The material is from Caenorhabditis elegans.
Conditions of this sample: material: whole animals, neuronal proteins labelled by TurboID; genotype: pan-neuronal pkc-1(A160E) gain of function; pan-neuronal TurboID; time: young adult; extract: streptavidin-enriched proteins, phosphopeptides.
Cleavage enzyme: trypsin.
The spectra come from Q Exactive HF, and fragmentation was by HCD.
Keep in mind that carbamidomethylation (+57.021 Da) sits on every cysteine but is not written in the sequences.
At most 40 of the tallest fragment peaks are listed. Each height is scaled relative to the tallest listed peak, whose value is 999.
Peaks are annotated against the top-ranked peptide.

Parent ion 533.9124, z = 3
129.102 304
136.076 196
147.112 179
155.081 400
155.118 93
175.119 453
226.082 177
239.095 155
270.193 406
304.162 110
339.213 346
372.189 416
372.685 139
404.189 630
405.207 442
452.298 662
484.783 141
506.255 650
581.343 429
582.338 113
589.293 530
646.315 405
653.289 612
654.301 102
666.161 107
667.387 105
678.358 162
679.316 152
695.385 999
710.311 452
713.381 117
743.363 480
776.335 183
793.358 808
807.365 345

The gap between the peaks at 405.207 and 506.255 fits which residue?
The separation is 101.048, consistent with threonine (T) at residue mass 101.048.

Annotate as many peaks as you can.
  175.119 y1 +R
  304.162 y2 +E
  405.207 y3 +T
  506.255 y4 +T
  653.289 y5 +M[Oxidation]
  710.311 y6 +G
  807.365 y7 +P
  404.189 y7++
  270.193 b2 +RL
  679.316 b5 +S[Phospho]IE
  793.358 b6 +N
  589.293 y5-CH4SO
  646.315 y6-CH4SO
  743.363 y7-CH4SO
  372.189 y7-CH4SO++
  339.213 b3-H3PO4
  452.298 b4-H3PO4
  581.343 b5-H3PO4
  695.385 b6-H3PO4
  776.335 b6-NH3
  155.081 int PG

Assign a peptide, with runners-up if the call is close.
- RLS[Phospho]IENPGM[Oxidation]TTER (prob. 0.99)

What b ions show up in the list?
b2, b5 and b6.

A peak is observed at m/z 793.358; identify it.
m/z 793.358 is identified as b6, representing the first 6 residues (RLSIEN), charge 1+.